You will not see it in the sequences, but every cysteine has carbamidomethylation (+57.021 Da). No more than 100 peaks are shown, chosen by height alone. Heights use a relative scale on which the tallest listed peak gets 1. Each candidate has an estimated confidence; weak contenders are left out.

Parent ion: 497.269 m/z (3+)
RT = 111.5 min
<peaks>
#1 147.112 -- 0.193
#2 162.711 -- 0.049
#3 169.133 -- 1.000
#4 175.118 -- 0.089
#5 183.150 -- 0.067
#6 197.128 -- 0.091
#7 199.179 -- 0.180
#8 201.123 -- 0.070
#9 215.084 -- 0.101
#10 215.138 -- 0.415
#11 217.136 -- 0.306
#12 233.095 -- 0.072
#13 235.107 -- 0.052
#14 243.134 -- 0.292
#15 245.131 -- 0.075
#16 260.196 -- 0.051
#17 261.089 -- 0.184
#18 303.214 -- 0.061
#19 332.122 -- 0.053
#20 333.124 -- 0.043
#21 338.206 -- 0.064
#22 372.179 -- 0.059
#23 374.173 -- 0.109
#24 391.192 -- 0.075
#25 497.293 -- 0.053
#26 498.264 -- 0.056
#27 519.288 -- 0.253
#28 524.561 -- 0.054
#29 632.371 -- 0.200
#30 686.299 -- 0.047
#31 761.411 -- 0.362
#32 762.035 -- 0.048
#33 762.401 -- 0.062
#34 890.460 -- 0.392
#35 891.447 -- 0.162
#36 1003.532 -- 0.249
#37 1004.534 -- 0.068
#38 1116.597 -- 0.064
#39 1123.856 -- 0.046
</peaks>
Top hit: LMELLEEISERK [99%]
PTMs: none
Calculated mass: 1488.7858 Da
Matched intensity: 39%
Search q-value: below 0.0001
Protein: N-alpha-acetyltransferase 20 (NAA20, P61599)
Position in protein: 92-103
Taxon: Homo sapiens
Order not shown by the fragments: L1-M2, S9-E10
Assignments: [(890.460, "y7"), (761.411, "y6"), (217.136, "a2"), (519.288, "y4"), (1003.532, "y8"), (632.371, "y5"), (147.112, "y1"), (374.173, "b3"), (245.131, "b2"), (1004.534, "y8 isotope"), (303.214, "y2")]

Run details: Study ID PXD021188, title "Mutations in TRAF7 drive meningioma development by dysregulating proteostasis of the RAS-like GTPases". The sample under study is from Homo sapiens. The sample: material: primary meningeal cells; extract: tryptic digest, total proteome. The digesting enzyme was trypsin. The data come from Q Exactive HF.